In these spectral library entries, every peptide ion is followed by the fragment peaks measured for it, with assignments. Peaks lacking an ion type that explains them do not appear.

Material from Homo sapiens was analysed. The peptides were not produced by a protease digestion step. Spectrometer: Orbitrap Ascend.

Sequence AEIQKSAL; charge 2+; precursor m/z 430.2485
131.082 4 int SA-28
132.102 23 y1
159.076 4 int SA
173.092 98 a2
201.087 56 b2
203.139 6 y2
242.150 26 int IQ
257.161 6 int QK
344.193 6 int QKS
370.245 9 int IQK
415.230 5 int QKSA
418.266 63 y4
442.230 4 b4
457.278 16 int IQKS
528.314 32 y5-18
529.297 33 y5-17
546.325 52 y5
639.347 13 b6-18
641.400 4 y6-18
657.358 8 b6
659.409 100 y6
710.385 9 b7-18
770.441 11 y7-18
788.453 4 y7
Confidence: 99%

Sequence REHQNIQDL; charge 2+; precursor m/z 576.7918
110.071 37 imm H
132.102 5 y1
247.129 6 y2
286.150 4 b2
357.177 11 y3-18
375.188 6 y3
423.209 13 b3
551.269 24 b4
567.786 4 parent-18^2
665.312 68 b5
750.403 59 a6
778.398 84 b6
889.424 9 b7-17
906.455 55 b7
1004.456 22 b8-17
1021.482 100 b8
Confidence: 99%

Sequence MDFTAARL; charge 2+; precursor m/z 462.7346
120.081 23 imm F
132.102 4 y1
219.080 11 a2
221.129 4 int FT-28
247.075 27 b2
249.123 2 int FT
288.203 3 y2
330.695 3 y6-18^2
342.215 2 y3-17
359.241 8 y3
394.142 5 b3
430.277 39 y4
531.325 66 y5
660.383 5 y6-18
678.395 100 y6
775.411 9 y7-18
793.421 90 y7
Confidence: 99%

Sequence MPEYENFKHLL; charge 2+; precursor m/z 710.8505
110.071 21 imm H
120.081 48 imm F
132.102 16 y1
136.076 58 imm Y
201.106 20 a2
245.187 14 y2
358.144 37 b3
382.246 23 y3
390.167 16 int PEY
510.339 13 y4
580.253 16 b9-17^2
588.761 11 b9^2
636.321 25 y10-18^2
645.334 100 y10^2
657.415 10 y5
701.847 20 parent-18^2
780.319 16 int PEYENF
900.501 21 y7
1063.562 61 y8
1192.600 38 y9
1289.662 24 y10
Confidence: 99%

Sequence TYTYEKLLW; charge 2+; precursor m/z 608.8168
136.076 28 imm Y
159.092 5 imm W
205.097 15 y1
237.123 100 a2
247.108 4 b2-18
265.119 15 b2
293.115 3 int YE
318.182 4 y2
366.167 2 b3
371.229 2 int EKL
394.159 5 int TYE
484.315 3 int EKLL
497.768 3 b8-18^2
522.255 4 int TYEK
534.291 5 int YEKL
559.361 4 y4
599.810 4 parent-18^2
688.404 5 y5
851.465 8 y6
881.443 11 b7-18
899.453 16 b7
952.513 34 y7
994.518 8 b8-18
1012.539 9 b8
Confidence: 99%

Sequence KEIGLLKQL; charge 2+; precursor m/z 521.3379
132.102 8 y1
240.134 6 b2-18
242.150 12 y2-18
243.134 12 y2-17
260.161 6 y2
388.256 3 y3
512.823 12 parent-17^2
654.417 12 b6
671.442 5 y6
782.515 15 b7
784.531 6 y7
913.569 8 y8
1041.666 100 parent
Confidence: 98%